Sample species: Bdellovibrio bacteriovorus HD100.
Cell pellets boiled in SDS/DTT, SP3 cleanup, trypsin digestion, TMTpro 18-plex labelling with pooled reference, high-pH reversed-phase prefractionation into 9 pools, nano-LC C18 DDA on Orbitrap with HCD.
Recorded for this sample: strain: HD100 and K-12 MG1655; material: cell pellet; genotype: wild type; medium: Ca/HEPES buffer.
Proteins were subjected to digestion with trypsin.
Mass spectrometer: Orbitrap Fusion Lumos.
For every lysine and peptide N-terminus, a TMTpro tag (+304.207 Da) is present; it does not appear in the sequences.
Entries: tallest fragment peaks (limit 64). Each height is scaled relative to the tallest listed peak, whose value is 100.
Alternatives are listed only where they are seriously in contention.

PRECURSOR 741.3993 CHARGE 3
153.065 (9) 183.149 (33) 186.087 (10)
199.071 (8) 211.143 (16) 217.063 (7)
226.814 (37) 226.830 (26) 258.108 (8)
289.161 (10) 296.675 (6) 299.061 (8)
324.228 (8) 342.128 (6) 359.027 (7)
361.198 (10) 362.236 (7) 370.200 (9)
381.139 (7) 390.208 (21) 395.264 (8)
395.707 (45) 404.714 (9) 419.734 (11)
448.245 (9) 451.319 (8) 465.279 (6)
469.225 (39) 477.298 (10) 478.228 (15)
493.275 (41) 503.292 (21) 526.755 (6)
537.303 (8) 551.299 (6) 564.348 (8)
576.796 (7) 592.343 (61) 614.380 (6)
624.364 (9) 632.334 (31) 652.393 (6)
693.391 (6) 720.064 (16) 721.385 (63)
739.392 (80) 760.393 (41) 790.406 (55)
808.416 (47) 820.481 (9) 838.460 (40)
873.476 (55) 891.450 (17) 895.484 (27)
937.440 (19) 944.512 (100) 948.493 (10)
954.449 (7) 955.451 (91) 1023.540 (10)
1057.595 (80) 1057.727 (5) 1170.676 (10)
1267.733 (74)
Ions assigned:
183.149,int(PL-CO)
211.143,int(PL)
258.108,int(QE)
289.161,y3
324.228,int(PLL)
362.236,b1
390.208,y4
395.264,int(PLLA)
465.279,a2
493.275,b2
503.292,y5
564.348,a3
592.343,b3
632.334,y6
693.391,a4
720.064,precursor-CH4SO^3
721.385,b4
760.393,y7
790.406,b5-H2O
808.416,b5
873.476,y8
891.450,b6-CH4SO
937.440,b6-H2O
944.512,y9
955.451,b6
1057.595,y10
1170.676,y11
1267.733,y12
Possible identities:
1) GMVESM(ox)PLLALQELTGGR (prob. 99%)
Calculated monoisotopic mass: 2221.1771 Da
Precursor error: -0.5 ppm
Share of listed intensity explained: 64%
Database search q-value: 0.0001
From protein: Electron transfer flavoprotein-ubiquinone oxidoreductase (etf-QO, Q6MPB3)
Position in protein: 415-432
Taxon: Bdellovibrio bacteriovorus